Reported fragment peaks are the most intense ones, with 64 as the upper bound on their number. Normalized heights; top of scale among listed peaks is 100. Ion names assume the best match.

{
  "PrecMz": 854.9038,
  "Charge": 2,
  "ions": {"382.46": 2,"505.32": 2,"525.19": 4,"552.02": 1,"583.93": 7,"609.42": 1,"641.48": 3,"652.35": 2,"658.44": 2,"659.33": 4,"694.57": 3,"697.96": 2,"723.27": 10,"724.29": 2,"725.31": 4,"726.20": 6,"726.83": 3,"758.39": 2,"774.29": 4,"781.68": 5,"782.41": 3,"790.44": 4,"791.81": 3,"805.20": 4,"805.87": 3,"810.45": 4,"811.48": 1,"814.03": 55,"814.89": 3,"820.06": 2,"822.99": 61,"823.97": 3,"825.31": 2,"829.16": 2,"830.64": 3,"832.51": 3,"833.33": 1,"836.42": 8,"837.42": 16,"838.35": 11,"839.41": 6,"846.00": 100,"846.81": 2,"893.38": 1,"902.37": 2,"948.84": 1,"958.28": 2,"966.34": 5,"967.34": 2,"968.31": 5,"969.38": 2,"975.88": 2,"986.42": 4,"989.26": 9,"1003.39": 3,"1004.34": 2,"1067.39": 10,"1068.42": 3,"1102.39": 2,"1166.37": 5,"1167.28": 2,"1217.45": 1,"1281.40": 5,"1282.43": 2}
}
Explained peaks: 723.27 y6; 966.34 y8; 1067.39 y9; 790.44 y14(2+); 986.42 b9; 525.19 b5-18; 725.31 b7-18; 968.31 b9-18; 846.00 precursor-18(2+); 724.29 y6+i; 967.34 y8+i; 1068.42 y9+i
Call: EQGIDVTKDAM(ox)AMQR [90%] / EQGIDVTKDAMAM(ox)QR [10%]
The site of the modification is ambiguous.
Calculated mass: 1707.7920 Da | Precursor mass error: +0.6 ppm | Matched intensity: 35% | Bond coverage: 4 of 14 | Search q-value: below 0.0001

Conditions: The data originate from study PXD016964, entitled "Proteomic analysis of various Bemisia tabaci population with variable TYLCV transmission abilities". The sample originates from Bemisia tabaci. Conditions of this sample: material: whole adult insects; medium: cotton seedlings. The protease here was trypsin. Instrument = LTQ Orbitrap Velos. Fragment m/z values are accurate only to about 0.5.